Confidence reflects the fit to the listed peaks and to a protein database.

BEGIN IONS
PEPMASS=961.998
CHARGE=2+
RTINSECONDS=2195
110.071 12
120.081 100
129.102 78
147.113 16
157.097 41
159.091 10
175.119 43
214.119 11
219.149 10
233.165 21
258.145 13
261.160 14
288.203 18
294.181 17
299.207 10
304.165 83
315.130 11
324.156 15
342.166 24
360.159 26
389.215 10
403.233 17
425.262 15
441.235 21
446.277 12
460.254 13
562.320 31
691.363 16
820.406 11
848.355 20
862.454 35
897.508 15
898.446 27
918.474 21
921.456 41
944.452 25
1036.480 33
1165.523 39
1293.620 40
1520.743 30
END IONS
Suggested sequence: [Carbamyl]-LFVGGIKEDTEEHHLR (prob. 0.50) or [Carbamyl]-IFVGGIKEDTEEHHLR (prob. 0.50)
Neutral mass: 1921.981 Da
Peak labels, taking the likeliest candidate:
110.071: immonium H
120.081: immonium F
129.102: a1+
157.097: b1+
175.119: y1+
214.119: int(VGG)
258.145: int(KE)
288.203: y2+
299.207: int(GIK)
304.165: b2+
403.233: b3+
425.262: y3+
460.254: b4+
562.320: y4+
691.363: y5+
820.406: y6+
921.456: y7+
1036.480: y8+
1165.523: y9+
1293.620: y10+
1520.743: y13+

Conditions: The sample under study is from Homo sapiens. Sample details: clinical group: histologically normal; time: adult; material: CD4+ T cells; extract: basic reversed-phase peptide fractionation; method: basic reversed-phase fractionation, LTQ Orbitrap Velos; fraction: 09. Proteins were cut into peptides with trypsin. Frag. method: HCD.